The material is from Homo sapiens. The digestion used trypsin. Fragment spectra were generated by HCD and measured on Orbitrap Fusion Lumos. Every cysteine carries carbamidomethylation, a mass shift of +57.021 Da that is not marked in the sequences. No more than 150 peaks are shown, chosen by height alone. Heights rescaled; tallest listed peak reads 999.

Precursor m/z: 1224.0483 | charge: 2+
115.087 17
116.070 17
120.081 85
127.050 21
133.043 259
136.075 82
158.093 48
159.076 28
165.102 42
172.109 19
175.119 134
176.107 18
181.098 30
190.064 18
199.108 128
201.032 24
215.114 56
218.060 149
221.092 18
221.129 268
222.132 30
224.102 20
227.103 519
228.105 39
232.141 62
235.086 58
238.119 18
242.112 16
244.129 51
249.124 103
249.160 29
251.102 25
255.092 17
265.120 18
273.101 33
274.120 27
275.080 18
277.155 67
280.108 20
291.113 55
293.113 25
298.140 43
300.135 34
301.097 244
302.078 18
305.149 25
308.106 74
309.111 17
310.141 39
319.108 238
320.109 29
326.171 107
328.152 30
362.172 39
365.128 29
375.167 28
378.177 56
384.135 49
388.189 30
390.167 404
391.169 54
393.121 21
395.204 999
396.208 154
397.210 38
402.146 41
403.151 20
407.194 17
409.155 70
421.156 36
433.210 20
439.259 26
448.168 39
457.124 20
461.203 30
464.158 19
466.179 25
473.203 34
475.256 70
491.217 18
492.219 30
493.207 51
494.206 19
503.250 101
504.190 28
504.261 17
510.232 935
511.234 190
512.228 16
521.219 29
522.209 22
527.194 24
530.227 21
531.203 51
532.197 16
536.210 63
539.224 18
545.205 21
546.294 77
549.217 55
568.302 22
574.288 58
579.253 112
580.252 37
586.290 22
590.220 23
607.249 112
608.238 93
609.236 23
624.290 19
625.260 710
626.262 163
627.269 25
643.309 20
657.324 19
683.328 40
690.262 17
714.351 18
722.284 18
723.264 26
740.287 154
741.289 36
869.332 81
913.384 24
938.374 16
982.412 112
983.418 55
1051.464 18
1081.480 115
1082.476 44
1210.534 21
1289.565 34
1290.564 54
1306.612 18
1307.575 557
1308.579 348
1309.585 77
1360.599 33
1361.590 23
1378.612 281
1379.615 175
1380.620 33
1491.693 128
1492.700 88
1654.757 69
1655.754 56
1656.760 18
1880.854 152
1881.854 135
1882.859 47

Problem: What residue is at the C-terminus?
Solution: Arginine, written R.

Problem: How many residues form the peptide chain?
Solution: It has 21 residues.

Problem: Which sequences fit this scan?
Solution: TFCGTPEYLAPEVLEDN(deam)DYGR
Est. probability: 0.99
Alternatives: none in contention

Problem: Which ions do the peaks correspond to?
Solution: 175.119 (y1) | 232.141 (y2) | 395.204 (y3) | 510.232 (y4) | 625.260 (y5) | 740.287 (y6) | 869.332 (y7) | 982.412 (y8) | 1081.480 (y9) | 1210.534 (y10) | 1307.575 (y11) | 1378.612 (y12) | 1491.693 (y13) | 1654.757 (y14) | 1880.854 (y16) | 249.124 (b2) | 409.155 (b3) | 466.179 (b4) | 158.093 (y1-NH3) | 215.114 (y2-NH3) | 378.177 (y3-NH3) | 492.219 (y4-H2O) | 493.207 (y4-NH3) | 607.249 (y5-H2O) | 608.238 (y5-NH3) | 723.264 (y6-NH3) | 1289.565 (y11-H2O) | 1360.599 (y12-H2O) | 448.168 (b4-H2O) | 549.217 (b5-H2O) | 938.374 (b8-H2O) | 1051.464 (b9-H2O) | 221.129 (a2) | 159.076 (internal GT) | 181.098 (internal TP-H2O) | 190.064 (internal CG-CO) | 199.108 (internal TP) | 218.060 (internal CG) | 221.092 (internal YG) | 227.103 (internal PE) | 249.160 (internal YL-CO) | 265.120 (internal EY-CO) | 277.155 (internal YL) | 293.113 (internal EY) | 298.140 (internal APE) | 301.097 (internal CGT-H2O) | 308.106 (internal FC) | 310.141 (internal TPE-H2O) | 319.108 (internal CGT) | 326.171 (internal PEV) | 328.152 (internal TPE) | 365.128 (internal FCG) | 390.167 (internal PEY) | 397.210 (internal APEV) | 439.259 (internal PEVL) | 491.217 (internal TPEY) | 503.250 (internal PEYL) | 568.302 (internal PEVLE) | 574.288 (internal PEYLA) | 683.328 (internal PEVLED) | 120.081 (immonium F) | 133.043 (immonium C(cam)) | 136.075 (immonium Y) | 222.132 (a2+i) | 228.105 (internal PE+i) | 309.111 (internal FC+i) | 320.109 (internal CGT+i) | 391.169 (internal PEY+i) | 396.208 (y3+i) | 494.206 (y4-NH3+i) | 511.234 (y4+i) | 609.236 (y5-NH3+i) | 626.262 (y5+i) | 627.269 (y5+2i) | 741.289 (y6+i) | 983.418 (y8+i) | 1082.476 (y9+i) | 1290.564 (y11-H2O+i) | 1308.579 (y11+i) | 1309.585 (y11+2i) | 1379.615 (y12+i) | 1380.620 (y12+2i) | 1492.700 (y13+i) | 1655.754 (y14+i) | 1656.760 (y14+2i) | 1881.854 (y16+i) | 1882.859 (y16+2i)